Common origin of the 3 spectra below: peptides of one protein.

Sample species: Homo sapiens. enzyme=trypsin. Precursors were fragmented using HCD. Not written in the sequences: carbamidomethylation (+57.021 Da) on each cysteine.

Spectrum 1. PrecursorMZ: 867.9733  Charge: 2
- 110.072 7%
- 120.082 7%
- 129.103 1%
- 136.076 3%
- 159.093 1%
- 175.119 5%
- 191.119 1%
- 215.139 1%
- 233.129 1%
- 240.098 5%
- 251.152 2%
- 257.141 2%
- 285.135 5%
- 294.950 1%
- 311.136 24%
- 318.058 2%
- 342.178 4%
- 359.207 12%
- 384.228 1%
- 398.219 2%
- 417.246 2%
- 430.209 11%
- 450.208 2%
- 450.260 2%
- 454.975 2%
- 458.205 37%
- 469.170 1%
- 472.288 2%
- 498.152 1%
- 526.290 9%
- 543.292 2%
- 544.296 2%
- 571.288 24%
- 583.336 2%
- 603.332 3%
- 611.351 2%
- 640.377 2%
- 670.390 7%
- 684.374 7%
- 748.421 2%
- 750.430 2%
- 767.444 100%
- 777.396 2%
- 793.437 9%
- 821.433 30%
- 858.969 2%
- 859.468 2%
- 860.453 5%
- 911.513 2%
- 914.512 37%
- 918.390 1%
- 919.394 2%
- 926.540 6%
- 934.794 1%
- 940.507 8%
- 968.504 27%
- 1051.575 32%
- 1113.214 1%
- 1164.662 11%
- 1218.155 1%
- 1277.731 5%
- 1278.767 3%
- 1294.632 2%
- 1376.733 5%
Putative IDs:
1. [Gln->pyro-Glu]-QQAFLLHFPPTLPSR, very high
Fragment assignments: y(1)+ 175.119, y(3)+ 359.207, y(4)+ 472.288, y(6)+ 670.390, y(7)+ 767.444, y(7)++ 384.228, y(8)+ 914.512, y(9)+ 1051.575, y(9)++ 526.290, y(10)+ 1164.662, y(11)+ 1277.731, y(13)++ 748.421, b(2)+ 240.098, b(3)+ 311.136, b(4)+ 458.205, b(5)+ 571.288, b(6)+ 684.374, b(7)+ 821.433, b(8)+ 968.504, b(12)+ 1376.733, y(3)-NH3+ 342.178, a(4)+ 430.209, a(5)+ 543.292, a(7)+ 793.437, a(8)+ 940.507, prec-H2O++ 858.969, prec-NH3++ 859.468, TL internal 215.139, LH internal 251.152, HF-CO internal 257.141, HF internal 285.135, LHF internal 398.219, imm H 110.072, imm F 120.082

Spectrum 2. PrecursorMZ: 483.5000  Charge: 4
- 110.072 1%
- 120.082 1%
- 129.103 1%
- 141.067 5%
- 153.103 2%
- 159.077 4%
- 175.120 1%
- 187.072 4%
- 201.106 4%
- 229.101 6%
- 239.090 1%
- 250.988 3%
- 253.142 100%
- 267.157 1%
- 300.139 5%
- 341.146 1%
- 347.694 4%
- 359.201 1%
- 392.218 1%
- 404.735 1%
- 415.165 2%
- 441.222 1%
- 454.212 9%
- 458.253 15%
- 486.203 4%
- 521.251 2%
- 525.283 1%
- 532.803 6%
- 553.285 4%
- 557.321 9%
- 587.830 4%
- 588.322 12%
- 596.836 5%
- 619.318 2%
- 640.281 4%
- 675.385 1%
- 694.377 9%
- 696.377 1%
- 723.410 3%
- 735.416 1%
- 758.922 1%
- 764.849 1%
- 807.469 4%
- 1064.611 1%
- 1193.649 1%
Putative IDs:
1. ADPMAPGVQGSLLHVPWR, high
Fragment assignments: y(1)+ 175.120, y(3)+ 458.253, y(4)+ 557.321, y(5)+ 694.377, y(5)++ 347.694, y(6)+ 807.469, y(9)+ 1064.611, y(9)++ 532.803, y(10)++ 596.836, y(13)++ 723.410, y(14)++ 758.922, b(2)+ 187.072, b(4)+ 415.165, b(5)+ 486.203, b(7)+ 640.281, y(3)-NH3+ 441.222, y(10)-H2O++ 587.830, y(10)-NH3++ 588.322, a(2)+ 159.077, PMA internal 300.139, PMAPG internal 454.212, PMAPGV internal 553.285, imm H 110.072

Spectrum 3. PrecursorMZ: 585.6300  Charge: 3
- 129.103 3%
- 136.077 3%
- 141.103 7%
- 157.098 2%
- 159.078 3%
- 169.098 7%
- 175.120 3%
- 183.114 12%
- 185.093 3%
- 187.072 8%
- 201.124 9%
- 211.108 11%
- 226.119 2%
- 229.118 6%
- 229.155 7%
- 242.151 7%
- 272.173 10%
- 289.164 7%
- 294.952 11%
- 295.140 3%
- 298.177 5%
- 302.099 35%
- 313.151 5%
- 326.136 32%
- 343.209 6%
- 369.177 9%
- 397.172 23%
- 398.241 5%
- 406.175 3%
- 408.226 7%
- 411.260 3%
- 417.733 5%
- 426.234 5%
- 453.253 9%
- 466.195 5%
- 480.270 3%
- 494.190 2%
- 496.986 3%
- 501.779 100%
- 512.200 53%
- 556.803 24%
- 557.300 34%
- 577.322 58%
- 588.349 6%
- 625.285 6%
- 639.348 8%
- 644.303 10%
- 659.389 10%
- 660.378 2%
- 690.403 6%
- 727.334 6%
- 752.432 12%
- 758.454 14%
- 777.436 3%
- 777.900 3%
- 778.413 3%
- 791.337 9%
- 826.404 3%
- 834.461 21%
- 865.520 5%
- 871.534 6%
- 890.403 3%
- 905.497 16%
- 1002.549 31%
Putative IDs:
1. [Gln->pyro-Glu]-QVDADLQPAGSLPHAPR, high
Fragment assignments: y(1)+ 175.120, y(2)+ 272.173, y(3)+ 343.209, y(4)+ 480.270, y(5)+ 577.322, y(5)++ 289.164, y(6)+ 690.403, y(7)+ 777.436, y(8)+ 834.461, y(8)++ 417.733, y(9)+ 905.497, y(9)++ 453.253, y(10)+ 1002.549, y(10)++ 501.779, b(2)+ 211.108, b(3)+ 326.136, b(4)+ 397.172, b(5)+ 512.200, b(6)+ 625.285, y(11)-H2O++ 556.803, y(11)-NH3++ 557.300, b(5)-H2O+ 494.190, a(2)+ 183.114, a(4)+ 369.177, PA-CO internal 141.103, DA-CO internal 159.078, PA internal 169.098, DA internal 187.072, SL internal 201.124, QP internal 226.119, DL internal 229.118, LQ internal 242.151, SLP internal 298.177, DAD internal 302.099, PAGS internal 313.151, PAGSL internal 426.234

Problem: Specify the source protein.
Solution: Chromosome transmission fidelity protein 18 homolog (CHTF18, Q8WVB6).

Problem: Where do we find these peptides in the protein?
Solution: QVDADLQPAGSLPHAPR (82-98), ADPMAPGVQGSLLHVPWR (194-211), QQAFLLHFPPTLPSR (503-517).

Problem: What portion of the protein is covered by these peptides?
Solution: The peptides cover 50 of the 975 residues, i.e. 5%.